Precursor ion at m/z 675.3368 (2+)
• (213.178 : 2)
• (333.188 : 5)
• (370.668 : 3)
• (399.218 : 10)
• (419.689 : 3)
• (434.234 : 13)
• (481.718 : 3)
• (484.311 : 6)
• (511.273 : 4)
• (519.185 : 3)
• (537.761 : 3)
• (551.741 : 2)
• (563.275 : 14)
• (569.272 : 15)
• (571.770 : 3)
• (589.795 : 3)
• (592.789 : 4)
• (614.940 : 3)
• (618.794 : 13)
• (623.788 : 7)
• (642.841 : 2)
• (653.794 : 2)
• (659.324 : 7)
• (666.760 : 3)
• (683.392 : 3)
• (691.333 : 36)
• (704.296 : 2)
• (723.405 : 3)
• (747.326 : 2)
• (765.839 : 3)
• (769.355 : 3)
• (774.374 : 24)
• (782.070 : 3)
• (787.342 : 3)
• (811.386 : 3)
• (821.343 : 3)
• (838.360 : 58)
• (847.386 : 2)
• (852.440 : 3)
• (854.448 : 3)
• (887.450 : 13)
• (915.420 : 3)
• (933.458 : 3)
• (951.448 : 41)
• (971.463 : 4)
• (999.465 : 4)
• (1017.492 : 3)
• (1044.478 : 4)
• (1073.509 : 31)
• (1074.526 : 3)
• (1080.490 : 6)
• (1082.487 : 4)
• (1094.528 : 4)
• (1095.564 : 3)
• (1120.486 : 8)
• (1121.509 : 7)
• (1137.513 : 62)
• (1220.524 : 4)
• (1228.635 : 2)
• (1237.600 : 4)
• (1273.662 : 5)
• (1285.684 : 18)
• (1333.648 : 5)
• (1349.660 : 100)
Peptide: LVGEIM(ox)QETGTR, 0.99
Chemical formula: C55H96N16O21S | Bonds covered: 10 of 11 | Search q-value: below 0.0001 | Protein's organism: Homo sapiens | Observed mass: 1348.659 Da | Order not shown by the fragments: T11-R12
Fragment assignments: 333.188 -> y3+; 434.234 -> y4+; 563.275 -> y5+; 691.333 -> y6+; 838.360 -> y7+; 419.689 -> y7++; 951.448 -> y8+; 1080.490 -> y9+; 1137.513 -> y10+; 569.272 -> y10++; 618.794 -> y11++; 399.218 -> b4+; 1017.492 -> b9+; 1074.526 -> b10+; 774.374 -> y7-CH4SO+; 821.343 -> y7-NH3+; 887.450 -> y8-CH4SO+; 933.458 -> y8-H2O+; 1073.509 -> y10-CH4SO+; 1120.486 -> y10-NH3+; 852.440 -> b8-CH4SO+; 999.465 -> b9-H2O+; 1349.660 -> precursor+

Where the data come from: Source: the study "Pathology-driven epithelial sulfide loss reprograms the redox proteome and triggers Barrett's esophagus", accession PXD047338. organism=Homo sapiens. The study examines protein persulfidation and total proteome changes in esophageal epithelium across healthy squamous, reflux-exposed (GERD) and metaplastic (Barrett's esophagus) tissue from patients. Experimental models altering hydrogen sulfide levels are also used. Recorded for this sample: material: esophageal biopsy. Protease for the digest: trypsin. What were the spectra measured on? timsTOF Pro 2.